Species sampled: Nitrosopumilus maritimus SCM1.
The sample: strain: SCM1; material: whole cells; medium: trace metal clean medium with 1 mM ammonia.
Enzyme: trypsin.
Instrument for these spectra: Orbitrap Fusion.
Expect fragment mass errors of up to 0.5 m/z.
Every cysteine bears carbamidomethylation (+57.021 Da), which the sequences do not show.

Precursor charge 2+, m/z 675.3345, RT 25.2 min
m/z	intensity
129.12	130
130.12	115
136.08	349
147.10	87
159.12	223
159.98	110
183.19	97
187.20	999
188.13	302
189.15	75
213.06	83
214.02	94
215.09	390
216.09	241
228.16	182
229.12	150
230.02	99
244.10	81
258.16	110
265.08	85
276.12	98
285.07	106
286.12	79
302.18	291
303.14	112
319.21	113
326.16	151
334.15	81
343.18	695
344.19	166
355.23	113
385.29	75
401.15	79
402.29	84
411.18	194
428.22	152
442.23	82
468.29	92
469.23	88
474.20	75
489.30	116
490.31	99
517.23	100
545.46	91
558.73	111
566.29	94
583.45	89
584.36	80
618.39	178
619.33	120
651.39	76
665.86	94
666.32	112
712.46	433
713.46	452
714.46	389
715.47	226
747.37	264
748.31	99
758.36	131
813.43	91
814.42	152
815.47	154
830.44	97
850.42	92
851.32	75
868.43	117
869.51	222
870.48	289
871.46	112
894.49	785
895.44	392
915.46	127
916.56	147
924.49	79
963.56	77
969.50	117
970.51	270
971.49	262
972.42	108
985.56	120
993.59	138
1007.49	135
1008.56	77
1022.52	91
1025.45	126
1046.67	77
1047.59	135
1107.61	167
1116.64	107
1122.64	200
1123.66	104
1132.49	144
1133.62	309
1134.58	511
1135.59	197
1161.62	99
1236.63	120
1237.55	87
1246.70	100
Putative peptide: LNDIFEENVEK - 99%
Mods: none; Monoisotopic mass: 1348.6511 Da; Error: +2.5 ppm; Backbone bonds with an ion: 9 of 10; Protein: site-specific DNA-methyltransferase (adenine-specific) (Nmar_0606, A9A373); Organism: Nitrosopumilus maritimus; Observed mass: 1348.654 Da
Fragment matches: 129.12 y1-H2O, 147.10 y1, 228.16 b2, 258.16 y2-H2O, 276.12 y2, 326.16 b3-NH3, 343.18 b3, 428.22 a4, 489.30 y4, 618.39 y5, 666.32 precursor-H2O++, 747.37 y6, 748.31 y6 M+1, 894.49 y7, 895.44 y7 M+1, 1007.49 y8, 1008.56 y8 M+1, 1046.67 a9, 1122.64 y9, 1123.66 y9 M+1, 1236.63 y10, 1237.55 y10 M+1